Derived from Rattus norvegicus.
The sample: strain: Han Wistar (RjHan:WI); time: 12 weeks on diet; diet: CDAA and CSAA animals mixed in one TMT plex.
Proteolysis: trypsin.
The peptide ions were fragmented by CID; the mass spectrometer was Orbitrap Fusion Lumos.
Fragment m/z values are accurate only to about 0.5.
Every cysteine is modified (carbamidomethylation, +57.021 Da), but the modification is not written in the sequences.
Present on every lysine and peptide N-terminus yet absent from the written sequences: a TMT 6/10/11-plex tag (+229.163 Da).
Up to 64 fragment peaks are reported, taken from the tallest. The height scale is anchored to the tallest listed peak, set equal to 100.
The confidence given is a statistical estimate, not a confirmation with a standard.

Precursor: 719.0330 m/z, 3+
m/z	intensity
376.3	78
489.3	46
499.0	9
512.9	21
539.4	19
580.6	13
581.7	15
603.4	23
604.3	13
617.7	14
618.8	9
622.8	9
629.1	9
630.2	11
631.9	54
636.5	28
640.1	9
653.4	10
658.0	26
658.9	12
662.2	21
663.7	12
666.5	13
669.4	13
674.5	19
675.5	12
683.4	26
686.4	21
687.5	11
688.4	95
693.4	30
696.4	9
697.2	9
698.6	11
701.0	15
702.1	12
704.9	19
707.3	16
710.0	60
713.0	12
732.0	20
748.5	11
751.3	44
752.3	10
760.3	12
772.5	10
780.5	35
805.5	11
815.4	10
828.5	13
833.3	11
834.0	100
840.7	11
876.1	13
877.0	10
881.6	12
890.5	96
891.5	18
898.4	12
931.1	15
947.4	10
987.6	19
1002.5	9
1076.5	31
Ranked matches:
- DCGEDAAQWISGFLK (prob. 99%)
Modified residues: only the fixed ones
Elemental formula: C90[13C]8H149N21[15N]2O29S
Share of listed intensity explained: 48%
Precursor neutral mass: 2154.077 Da
Residues the ladder does not order: D1-A6, A7-Q8
Explained peaks: [(376.3, "y1"), (489.3, "y2"), (636.5, "y3"), (693.4, "y4"), (780.5, "y5"), (640.1, "y9^2+"), (1076.5, "b8"), (631.9, "b9^2+"), (688.4, "b10^2+"), (732.0, "b11^2+"), (760.3, "b12^2+"), (834.0, "b13^2+"), (890.5, "b14^2+"), (751.3, "b12-18^2+")]